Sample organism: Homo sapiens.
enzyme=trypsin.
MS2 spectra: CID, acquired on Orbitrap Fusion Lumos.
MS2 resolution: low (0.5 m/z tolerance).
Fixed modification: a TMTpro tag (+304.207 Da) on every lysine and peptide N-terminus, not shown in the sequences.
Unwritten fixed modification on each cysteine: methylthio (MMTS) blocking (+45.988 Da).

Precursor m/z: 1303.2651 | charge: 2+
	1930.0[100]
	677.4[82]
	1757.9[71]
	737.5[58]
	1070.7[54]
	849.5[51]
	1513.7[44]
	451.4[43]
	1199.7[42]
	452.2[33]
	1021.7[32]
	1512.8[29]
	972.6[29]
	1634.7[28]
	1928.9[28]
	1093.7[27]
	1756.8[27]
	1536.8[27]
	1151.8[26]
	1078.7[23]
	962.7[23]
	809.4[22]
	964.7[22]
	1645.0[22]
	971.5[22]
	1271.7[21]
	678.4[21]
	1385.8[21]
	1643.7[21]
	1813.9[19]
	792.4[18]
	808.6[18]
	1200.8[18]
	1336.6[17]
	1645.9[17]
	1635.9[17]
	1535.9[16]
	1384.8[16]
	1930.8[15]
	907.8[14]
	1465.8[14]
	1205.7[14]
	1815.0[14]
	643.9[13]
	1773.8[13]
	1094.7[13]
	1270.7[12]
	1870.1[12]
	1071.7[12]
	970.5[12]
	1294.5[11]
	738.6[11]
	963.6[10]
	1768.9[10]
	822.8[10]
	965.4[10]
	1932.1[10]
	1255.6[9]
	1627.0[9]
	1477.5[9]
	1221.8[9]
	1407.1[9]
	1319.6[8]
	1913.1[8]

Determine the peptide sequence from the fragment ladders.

The 2+ precursor at m/z 1303.2651 corresponds to a neutral mass of 2604.516 Da.

y ladder, read from the C-terminal end, beginning with water plus a proton (19.018):
y1 451.4: +432.4 = K(+304.21)
y3 677.4: +226.0 = a gap that fits E + P, or L/I + L/I (order open)
y4 792.4: +115.0 = D
y5 849.5: +57.1 = G
y6 962.7: +113.2 = L/I
y7 1093.7: +131.0 = M
y8 1221.8: +128.1 = Q
y? 1535.9: +314.1 = a gap that fits Q + W (order open)
y? 1634.7: +98.8 = V
The last y ion falls 970.8 short of MH+, which corresponds to an unread stretch

Start at 1.007 (a proton) and follow the b series from the N-terminus:
b1 737.5: +736.5 = K(+304.21) with the terminal +304.21
b2 808.6: +71.1 = A
b3 971.5: +162.9 = Y
b4 1070.7: +99.2 = V
b5 1199.7: +129.0 = E
b6 1270.7: +71.0 = A
b7 1384.8: +114.1 = N
b8 1512.8: +128.0 = Q
b9 1643.7: +130.9 = M
b10 1756.8: +113.1 = L/I
b11 1813.9: +57.1 = G
b12 1928.9: +115.0 = D
MH+ - H2O - last b ion: 658.6 = an unread stretch

Putting the steps together: KAYVEANQMLGD[gap 226.0]K. This is not a full sequence. L stands for leucine or isoleucine, which have the same mass.

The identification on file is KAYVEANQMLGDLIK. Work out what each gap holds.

LI weighs 226.168, for the gap of 226.0.
Total: 2604.513 Da calculated, 2604.516 Da from the precursor.

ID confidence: 99%
Fragment assignments: 451.4 [y1]; 677.4 [y3]; 678.4 [y3 isotope]; 737.5 [b1]; 738.6 [b1 isotope]; 792.4 [y4]; 808.6 [b2]; 849.5 [y5]; 962.7 [y6]; 963.6 [y6 isotope]; 971.5 [b3]; 1021.7 [b13²⁺]; 1070.7 [b4]; 1071.7 [b4 isotope]; 1093.7 [y7]; 1094.7 [y7 isotope]; 1199.7 [b5]; 1200.8 [b5 isotope]; 1221.8 [y8]; 1270.7 [b6]; 1294.5 [precursor-H2O²⁺]; 1384.8 [b7]; 1512.8 [b8]; 1535.9 [y11]; 1634.7 [y12]; 1635.9 [y12 isotope]; 1643.7 [b9]; 1756.8 [b10]; 1813.9 [b11]; 1815.0 [b11 isotope]; 1928.9 [b12]